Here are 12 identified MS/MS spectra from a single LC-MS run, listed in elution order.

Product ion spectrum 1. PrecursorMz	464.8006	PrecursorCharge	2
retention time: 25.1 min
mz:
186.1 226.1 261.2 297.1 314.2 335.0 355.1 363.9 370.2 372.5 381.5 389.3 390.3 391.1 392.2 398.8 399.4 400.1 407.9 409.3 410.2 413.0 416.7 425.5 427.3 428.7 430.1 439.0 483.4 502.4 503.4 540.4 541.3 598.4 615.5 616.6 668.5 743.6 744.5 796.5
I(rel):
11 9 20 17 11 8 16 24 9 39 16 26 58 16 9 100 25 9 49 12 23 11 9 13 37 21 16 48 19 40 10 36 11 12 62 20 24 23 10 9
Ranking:
- NAKILKKN - 0.99
PTMs: none; Chemical formula: C41H77N13O11; Monoisotopic mass: 927.5866 Da; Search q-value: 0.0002; Taxon: Schizosaccharomyces pombe
Peak assignments: 186.1 is b2; 261.2 is y2; 297.1 is b3-NH3; 314.2 is b3; 372.5 is y6^2; 389.3 is y3; 398.8 is b7^2; 407.9 is y7^2; 409.3 is b4-H2O; 410.2 is b4-NH3; 427.3 is b4; 502.4 is y4; 503.4 is y4 13C; 540.4 is b5; 541.3 is b5 13C; 598.4 is y5-NH3; 615.5 is y5; 616.6 is y5 13C; 668.5 is b6; 743.6 is y6; 744.5 is y6 13C; 796.5 is b7

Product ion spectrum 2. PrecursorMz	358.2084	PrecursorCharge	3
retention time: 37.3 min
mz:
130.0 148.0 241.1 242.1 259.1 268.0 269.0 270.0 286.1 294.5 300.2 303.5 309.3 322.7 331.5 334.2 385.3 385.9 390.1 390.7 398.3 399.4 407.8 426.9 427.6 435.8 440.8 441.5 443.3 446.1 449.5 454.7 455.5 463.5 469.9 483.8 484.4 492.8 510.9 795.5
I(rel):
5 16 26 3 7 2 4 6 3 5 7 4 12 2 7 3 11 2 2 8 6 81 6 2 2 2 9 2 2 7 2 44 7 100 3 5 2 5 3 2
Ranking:
- ANRTKLIQE - 0.95
PTMs: none; Chemical formula: C45H81N15O15; Monoisotopic mass: 1071.6037 Da; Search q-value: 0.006
Peak assignments: 130.0 is y1-H2O; 148.0 is y1; 259.1 is y2-NH3; 286.1 is b5^2; 309.3 is b8^3; 390.7 is b7-NH3^2 or b7-H2O^2; 399.4 is b7^2; 443.3 is b4; 454.7 is b8-H2O^2 or b8-NH3^2; 463.5 is b8^2

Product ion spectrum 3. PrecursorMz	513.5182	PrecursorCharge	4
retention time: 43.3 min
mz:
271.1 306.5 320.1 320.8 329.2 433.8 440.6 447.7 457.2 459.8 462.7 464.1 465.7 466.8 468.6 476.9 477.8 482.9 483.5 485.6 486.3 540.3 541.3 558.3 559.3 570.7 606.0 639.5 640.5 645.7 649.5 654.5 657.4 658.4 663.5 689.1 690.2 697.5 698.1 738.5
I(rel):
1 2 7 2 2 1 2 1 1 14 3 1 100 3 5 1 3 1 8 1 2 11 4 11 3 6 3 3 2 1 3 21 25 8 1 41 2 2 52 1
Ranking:
- KAVSATVPSAGAQVQKHNEE - 0.90
PTMs: none; Chemical formula: C86H143N27O31; Monoisotopic mass: 2050.0443 Da; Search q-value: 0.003; Taxon: Schizosaccharomyces pombe
Peak assignments: 459.8 is y13-H2O^3; 465.7 is y13^3; 540.3 is b6-H2O; 558.3 is b6; 559.3 is b6 13C; 606.0 is y11^2; 649.5 is y12^2; 657.4 is b7; 658.4 is b7 13C; 698.1 is y13^2

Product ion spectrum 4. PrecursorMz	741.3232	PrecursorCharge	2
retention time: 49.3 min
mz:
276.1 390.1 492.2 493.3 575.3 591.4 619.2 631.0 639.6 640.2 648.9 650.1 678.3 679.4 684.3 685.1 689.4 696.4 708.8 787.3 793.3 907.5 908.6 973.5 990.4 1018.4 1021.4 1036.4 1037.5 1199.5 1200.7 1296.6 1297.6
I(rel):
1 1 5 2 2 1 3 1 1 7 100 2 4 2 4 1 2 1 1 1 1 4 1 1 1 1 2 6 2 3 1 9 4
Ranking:
- NAPYENDSVSEKE - 0.99
PTMs: none; Chemical formula: C61H92N16O27; Monoisotopic mass: 1480.6318 Da; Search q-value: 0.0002; Taxon: Schizosaccharomyces pombe
Peak assignments: 492.2 is y4; 493.3 is y4 13C; 648.9 is y11^2; 678.3 is y6; 679.4 is y6 13C; 684.3 is y12^2; 907.5 is y8; 908.6 is y8 13C; 990.4 is b9; 1036.4 is y9; 1037.5 is y9 13C; 1199.5 is y10; 1200.7 is y10 13C; 1296.6 is y11; 1297.6 is y11 13C

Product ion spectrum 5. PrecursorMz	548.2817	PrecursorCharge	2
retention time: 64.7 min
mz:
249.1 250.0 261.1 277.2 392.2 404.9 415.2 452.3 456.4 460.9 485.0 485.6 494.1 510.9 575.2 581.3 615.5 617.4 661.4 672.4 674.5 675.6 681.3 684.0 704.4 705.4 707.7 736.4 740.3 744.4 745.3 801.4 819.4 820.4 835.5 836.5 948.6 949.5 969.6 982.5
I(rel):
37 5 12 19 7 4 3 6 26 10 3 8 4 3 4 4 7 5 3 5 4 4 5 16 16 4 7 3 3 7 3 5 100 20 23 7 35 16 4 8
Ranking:
- LYDSKEVLE - 0.99
PTMs: none; Chemical formula: C49H78N10O18; Monoisotopic mass: 1094.5496 Da; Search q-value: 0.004; Taxon: Schizosaccharomyces pombe
Peak assignments: 249.1 is a2; 261.1 is y2; 277.2 is b2; 392.2 is b3; 617.4 is y5; 704.4 is y6; 705.4 is y6 13C; 736.4 is b6; 801.4 is y7-H2O; 819.4 is y7; 820.4 is y7 13C; 835.5 is b7; 836.5 is b7 13C; 948.6 is b8; 949.5 is b8 13C; 982.5 is y8

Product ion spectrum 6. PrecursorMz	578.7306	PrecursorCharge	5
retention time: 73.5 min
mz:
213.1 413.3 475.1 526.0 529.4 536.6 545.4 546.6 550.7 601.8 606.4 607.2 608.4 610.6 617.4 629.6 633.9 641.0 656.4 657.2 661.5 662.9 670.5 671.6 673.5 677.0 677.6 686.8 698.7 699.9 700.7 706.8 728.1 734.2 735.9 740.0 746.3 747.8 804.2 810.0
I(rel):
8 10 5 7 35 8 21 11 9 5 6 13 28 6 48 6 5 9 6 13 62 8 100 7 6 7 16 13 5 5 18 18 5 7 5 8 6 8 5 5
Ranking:
- VLPDPKPARSC(cam)VAVKTVPLSTQGVKIE - 0.90
PTMs: carbamidomethylation on C11; Chemical formula: C128H221N35O38S; Monoisotopic mass: 2888.6157 Da; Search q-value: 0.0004; Taxon: Schizosaccharomyces pombe
Peak assignments: 545.4 is y5; 607.2 is b17^3; 656.4 is y6-NH3; 673.5 is y6; 700.7 is y13^2; 747.8 is y21^3; 810.0 is b15^2

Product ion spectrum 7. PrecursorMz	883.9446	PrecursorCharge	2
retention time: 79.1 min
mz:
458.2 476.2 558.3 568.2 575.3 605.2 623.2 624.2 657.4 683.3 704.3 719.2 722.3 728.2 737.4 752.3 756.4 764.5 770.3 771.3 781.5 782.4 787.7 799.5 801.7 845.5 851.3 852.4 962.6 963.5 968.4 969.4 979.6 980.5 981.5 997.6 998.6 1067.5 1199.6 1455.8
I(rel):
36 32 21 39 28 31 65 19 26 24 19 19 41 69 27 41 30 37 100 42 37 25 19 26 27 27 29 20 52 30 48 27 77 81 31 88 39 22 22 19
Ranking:
- QLKATGTVVVSDTGDFE - 0.90
PTMs: none; Chemical formula: C76H123N19O29; Monoisotopic mass: 1765.8734 Da; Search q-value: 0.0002; Taxon: Schizosaccharomyces pombe
Peak assignments: 568.2 is y5; 683.3 is y6; 770.3 is y7; 771.3 is y7 13C; 781.5 is b8-H2O; 799.5 is b8; 851.3 is y8-H2O; 852.4 is y8-H2O 13C; 968.4 is y9; 969.4 is y9 13C; 979.6 is b10-H2O; 997.6 is b10; 998.6 is b10 13C; 1067.5 is y10; 1199.6 is b12; 1455.8 is b15-NH3

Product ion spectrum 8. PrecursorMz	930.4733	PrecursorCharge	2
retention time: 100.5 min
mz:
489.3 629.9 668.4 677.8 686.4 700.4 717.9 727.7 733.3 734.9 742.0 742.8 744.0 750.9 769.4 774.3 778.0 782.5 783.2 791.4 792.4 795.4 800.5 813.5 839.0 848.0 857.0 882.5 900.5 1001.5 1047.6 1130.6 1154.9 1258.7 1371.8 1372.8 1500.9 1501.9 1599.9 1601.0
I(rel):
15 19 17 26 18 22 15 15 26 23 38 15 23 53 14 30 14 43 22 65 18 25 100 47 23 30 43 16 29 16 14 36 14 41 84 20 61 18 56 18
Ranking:
- SLLHNTFSTEQIEVLE - 0.99
PTMs: none; Chemical formula: C82H130N20O29; Monoisotopic mass: 1858.9313 Da; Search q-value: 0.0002; Taxon: Schizosaccharomyces pombe
Peak assignments: 489.3 is y4; 629.9 is b11^2; 750.9 is b13^2; 774.3 is y13^2; 795.4 is b7-H2O; 800.5 is b14^2; 813.5 is b7; 857.0 is b15^2; 882.5 is b8-H2O; 900.5 is b8; 1001.5 is b9; 1047.6 is y9; 1130.6 is b10; 1258.7 is b11; 1371.8 is b12; 1372.8 is b12 13C; 1500.9 is b13; 1501.9 is b13 13C; 1599.9 is b14; 1601.0 is b14 13C

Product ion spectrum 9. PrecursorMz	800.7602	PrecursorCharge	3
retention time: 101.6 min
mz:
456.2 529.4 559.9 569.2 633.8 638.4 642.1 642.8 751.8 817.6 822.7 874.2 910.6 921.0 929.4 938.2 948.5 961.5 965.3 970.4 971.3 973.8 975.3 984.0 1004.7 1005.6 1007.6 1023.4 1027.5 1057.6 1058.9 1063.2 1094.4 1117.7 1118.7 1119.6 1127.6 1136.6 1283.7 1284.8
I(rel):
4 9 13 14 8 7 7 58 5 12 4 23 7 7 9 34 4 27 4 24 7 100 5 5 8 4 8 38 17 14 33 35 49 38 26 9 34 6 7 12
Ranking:
- SASSFPVKSLIPEPLKSAVNAEE - 0.90
PTMs: none; Chemical formula: C107H174N26O36; Monoisotopic mass: 2399.2584 Da; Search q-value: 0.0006; Taxon: Schizosaccharomyces pombe
Peak assignments: 529.4 is y10^2; 633.8 is y12-H2O^2 or y12-NH3^2; 642.8 is y12^2; 921.0 is b18^2; 970.4 is b19^2; 1004.7 is b10; 1005.6 is b10 13C; 1027.5 is b20^2; 1057.6 is y10; 1117.7 is b11; 1118.7 is b11 13C; 1283.7 is y12

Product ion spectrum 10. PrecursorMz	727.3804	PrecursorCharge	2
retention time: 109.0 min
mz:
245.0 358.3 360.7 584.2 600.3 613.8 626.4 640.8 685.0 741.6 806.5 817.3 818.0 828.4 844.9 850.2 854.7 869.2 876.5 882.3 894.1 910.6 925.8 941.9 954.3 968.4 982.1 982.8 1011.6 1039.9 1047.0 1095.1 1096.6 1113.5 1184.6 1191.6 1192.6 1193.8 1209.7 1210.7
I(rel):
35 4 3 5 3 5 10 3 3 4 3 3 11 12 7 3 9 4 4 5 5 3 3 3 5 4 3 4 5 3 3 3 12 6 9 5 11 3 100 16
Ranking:
- AVVDQIDLNGALPE - 0.99
PTMs: none; Chemical formula: C63H104N16O23; Monoisotopic mass: 1452.7460 Da; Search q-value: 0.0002; Taxon: Schizosaccharomyces pombe
Peak assignments: 245.0 is y2; 358.3 is y3; 600.3 is y6; 626.4 is b6; 828.4 is y8; 968.4 is b9; 1096.6 is b11; 1184.6 is y11; 1191.6 is b12-H2O; 1192.6 is b12-NH3; 1209.7 is b12; 1210.7 is b12 13C

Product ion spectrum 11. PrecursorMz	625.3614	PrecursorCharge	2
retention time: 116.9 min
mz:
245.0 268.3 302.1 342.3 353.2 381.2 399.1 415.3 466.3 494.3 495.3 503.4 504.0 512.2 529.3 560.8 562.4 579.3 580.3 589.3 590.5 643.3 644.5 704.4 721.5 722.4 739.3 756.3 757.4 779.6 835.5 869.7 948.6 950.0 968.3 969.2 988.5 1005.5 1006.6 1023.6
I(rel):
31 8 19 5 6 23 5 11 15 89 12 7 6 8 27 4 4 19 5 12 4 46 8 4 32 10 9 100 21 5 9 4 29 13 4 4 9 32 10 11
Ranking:
- ILPGILNNLGPE - 0.99
PTMs: none; Chemical formula: C57H96N14O17; Monoisotopic mass: 1248.7078 Da; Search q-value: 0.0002; Taxon: Schizosaccharomyces pombe
Peak assignments: 245.0 is y2; 302.1 is y3; 353.2 is a4; 381.2 is b4; 415.3 is y4; 466.3 is a5; 494.3 is b5; 495.3 is b5 13C; 512.2 is y5-NH3; 529.3 is y5; 589.3 is b6-H2O; 590.5 is b6-H2O 13C; 643.3 is y6; 644.5 is y6 13C; 704.4 is b7-NH3; 721.5 is b7; 722.4 is b7 13C; 739.3 is y7-NH3; 756.3 is y7; 757.4 is y7 13C; 835.5 is b8; 948.6 is b9; 988.5 is b10-NH3; 1005.5 is b10; 1006.6 is b10 13C; 1023.6 is y10

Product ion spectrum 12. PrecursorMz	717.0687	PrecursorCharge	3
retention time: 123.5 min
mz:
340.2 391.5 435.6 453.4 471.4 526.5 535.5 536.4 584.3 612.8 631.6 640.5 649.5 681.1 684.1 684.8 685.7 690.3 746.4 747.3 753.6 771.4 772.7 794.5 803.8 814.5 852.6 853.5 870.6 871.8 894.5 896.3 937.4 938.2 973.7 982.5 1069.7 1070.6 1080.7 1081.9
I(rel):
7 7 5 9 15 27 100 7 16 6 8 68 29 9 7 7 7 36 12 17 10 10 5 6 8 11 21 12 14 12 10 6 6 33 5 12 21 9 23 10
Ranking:
- SVPFNLLVPIPGTPVGDAVKE - 0.90
PTMs: none; Chemical formula: C100H161N23O29; Monoisotopic mass: 2148.1831 Da; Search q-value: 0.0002; Taxon: Schizosaccharomyces pombe
Peak assignments: 526.5 is y11-H2O^2; 535.5 is y11^2; 631.6 is y13-H2O^2; 640.5 is y13^2; 681.1 is y14-H2O^2; 690.3 is y14^2; 746.4 is y15^2; 753.6 is b7-H2O; 771.4 is b7; 814.5 is y8; 852.6 is b8-H2O or b17^2; 870.6 is b8; 982.5 is y19^2; 1069.7 is y11; 1070.6 is y11 13C; 1080.7 is b10; 1081.9 is b10 13C

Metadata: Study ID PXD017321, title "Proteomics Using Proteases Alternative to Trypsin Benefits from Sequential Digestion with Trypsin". The sample is from Schizosaccharomyces pombe OY26. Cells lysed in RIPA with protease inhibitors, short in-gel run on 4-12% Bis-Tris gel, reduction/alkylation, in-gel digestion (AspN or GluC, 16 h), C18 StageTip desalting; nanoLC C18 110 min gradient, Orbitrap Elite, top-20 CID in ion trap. The enzyme used for digestion was Glu-C. Mass spectrometer LTQ Orbitrap Elite, fragmentation CID. Fragment m/z values are accurate only to about 0.5.